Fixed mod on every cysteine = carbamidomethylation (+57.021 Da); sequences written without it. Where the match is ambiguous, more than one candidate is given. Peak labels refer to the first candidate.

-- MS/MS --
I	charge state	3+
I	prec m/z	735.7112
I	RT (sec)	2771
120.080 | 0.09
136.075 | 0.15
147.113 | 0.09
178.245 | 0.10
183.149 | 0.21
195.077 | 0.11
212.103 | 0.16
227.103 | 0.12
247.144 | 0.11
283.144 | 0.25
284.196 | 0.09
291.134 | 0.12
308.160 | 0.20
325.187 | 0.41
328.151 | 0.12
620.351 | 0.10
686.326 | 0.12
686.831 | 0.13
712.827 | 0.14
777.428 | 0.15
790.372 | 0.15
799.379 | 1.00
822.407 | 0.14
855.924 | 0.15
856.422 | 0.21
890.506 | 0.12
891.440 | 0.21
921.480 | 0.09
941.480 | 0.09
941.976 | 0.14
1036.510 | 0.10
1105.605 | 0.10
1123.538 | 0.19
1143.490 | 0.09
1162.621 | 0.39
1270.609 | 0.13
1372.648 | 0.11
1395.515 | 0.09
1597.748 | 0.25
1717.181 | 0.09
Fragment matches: 147.113: y1; 620.351: y4; 822.407: y6; 921.480: y7; 1036.510: y8; 1123.538: y9; 1270.609: y10; 686.326: y11++; 1597.748: y13; 799.379: y13++; 855.924: y14++; 891.440: y15++; 212.103: b2; 325.187: b3; 790.372: y13-H2O++; 195.077: b2-NH3; 308.160: b3-NH3; 227.103: int PE; 284.196: int IVA; 328.151: int PET; 120.080: immonium F; 686.831: y11++ 13C; 856.422: y14++ 13C
Putative peptide: NPIVALPETFSDVSDRW[Dioxidation]VK [85%]
Elemental formula: C99H153N25O32; Matched intensity: 64%; Neutral mass: 2204.112 Da

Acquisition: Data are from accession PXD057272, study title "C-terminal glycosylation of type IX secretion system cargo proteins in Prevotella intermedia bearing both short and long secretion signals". The sample originates from Prevotella intermedia ATCC 25611 = DSM 20706. The study characterises C-terminal glycosylation and signal cleavage of type IX secretion system cargo proteins in Prevotella intermedia, which carry short or long C-terminal signal domains. Membrane and outer membrane vesicle fractions were partially deglycosylated, separated by SDS-PAGE into gel segments and analysed by LC-MS/MS; culture fluid proteins below 10 kDa were analysed to locate cleavage sites. Recorded for this sample: strain: ATCC 25611; medium: brain-heart infusion and tryptic soy broth with hemin, vitamin K and cysteine; time: 24 h growth. Peptides were produced with trypsin as the protease. What were the spectra measured on? Orbitrap Fusion Lumos.